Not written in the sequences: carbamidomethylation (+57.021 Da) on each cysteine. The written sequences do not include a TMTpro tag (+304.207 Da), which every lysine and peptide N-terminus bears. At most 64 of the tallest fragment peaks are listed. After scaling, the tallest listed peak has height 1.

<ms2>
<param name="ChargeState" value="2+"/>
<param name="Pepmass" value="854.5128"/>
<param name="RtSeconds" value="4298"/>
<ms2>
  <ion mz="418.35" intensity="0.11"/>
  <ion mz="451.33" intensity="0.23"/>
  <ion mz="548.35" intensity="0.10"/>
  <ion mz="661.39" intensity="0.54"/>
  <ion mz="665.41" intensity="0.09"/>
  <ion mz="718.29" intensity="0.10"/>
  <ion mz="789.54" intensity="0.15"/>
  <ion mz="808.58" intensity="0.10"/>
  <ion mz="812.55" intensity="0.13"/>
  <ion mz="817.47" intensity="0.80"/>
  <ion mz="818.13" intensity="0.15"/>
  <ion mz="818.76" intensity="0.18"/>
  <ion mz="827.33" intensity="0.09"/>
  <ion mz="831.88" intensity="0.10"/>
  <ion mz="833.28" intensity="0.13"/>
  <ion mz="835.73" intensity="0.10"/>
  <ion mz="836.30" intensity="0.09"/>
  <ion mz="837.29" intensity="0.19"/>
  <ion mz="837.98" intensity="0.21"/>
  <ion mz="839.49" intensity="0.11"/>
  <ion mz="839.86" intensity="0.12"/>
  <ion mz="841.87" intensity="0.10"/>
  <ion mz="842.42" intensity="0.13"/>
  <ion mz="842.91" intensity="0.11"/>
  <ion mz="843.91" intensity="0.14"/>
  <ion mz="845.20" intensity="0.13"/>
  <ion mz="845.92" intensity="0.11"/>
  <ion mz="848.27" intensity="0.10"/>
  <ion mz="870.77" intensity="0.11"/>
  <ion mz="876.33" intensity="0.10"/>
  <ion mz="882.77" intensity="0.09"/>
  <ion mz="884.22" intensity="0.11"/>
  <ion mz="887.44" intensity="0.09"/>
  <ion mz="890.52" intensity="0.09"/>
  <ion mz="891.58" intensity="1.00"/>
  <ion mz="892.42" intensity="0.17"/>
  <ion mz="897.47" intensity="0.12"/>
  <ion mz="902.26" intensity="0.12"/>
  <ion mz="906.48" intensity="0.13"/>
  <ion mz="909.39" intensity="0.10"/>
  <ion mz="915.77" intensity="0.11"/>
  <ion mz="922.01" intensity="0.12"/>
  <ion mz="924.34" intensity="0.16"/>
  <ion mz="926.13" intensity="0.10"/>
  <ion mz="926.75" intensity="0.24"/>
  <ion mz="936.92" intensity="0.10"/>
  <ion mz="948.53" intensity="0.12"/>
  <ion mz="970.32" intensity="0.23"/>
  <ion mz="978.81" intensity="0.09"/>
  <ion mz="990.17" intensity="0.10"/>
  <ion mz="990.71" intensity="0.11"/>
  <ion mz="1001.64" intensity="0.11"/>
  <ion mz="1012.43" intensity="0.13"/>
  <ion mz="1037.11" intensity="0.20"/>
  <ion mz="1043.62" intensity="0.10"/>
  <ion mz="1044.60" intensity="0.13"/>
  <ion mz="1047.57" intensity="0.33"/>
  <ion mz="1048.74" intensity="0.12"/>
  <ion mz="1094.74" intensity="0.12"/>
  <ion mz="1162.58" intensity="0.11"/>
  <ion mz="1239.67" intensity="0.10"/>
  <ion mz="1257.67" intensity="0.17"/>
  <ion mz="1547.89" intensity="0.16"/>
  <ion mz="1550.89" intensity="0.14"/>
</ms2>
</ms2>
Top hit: LQDGVPETIK
How sure: confident
Other contenders: n/a
PTMs: only the fixed ones; Molecular formula: C64[13C]14H132N14[15N]4O23; Error: +2.7 ppm; Cleavages seen: 7 of 9; From protein: Phospholipid-transporting ATPase (ATP8B3, A0A1D5QUF3); Precursor neutral mass: 1707.011 Da; Order not shown by the fragments: P6-E7, T8-I9
Fragment matches: 451.33 y1+, 665.41 y3+, 891.58 y5+, 990.71 y6+, 1047.57 y7+, 1162.58 y8+, 418.35 b1+, 661.39 b3+, 718.29 b4+, 817.47 b5+, 1043.62 b7+, 1257.67 b9+, 897.47 b6-NH3+, 1239.67 b9-H2O+, 892.42 y5+ M+1, 1048.74 y7+ M+1

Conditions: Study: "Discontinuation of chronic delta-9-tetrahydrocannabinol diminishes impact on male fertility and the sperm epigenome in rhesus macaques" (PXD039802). The specimen is from Macaca mulatta. Recorded for this sample: run type: fraction series; material: seminal fluid; mixed conditions: pre-THC, moderate THC, heavy THC and post-discontinuation samples plus pooled reference. Enzyme: trypsin. Recorded on Orbitrap Fusion. Expect fragment mass errors of up to 0.5 m/z.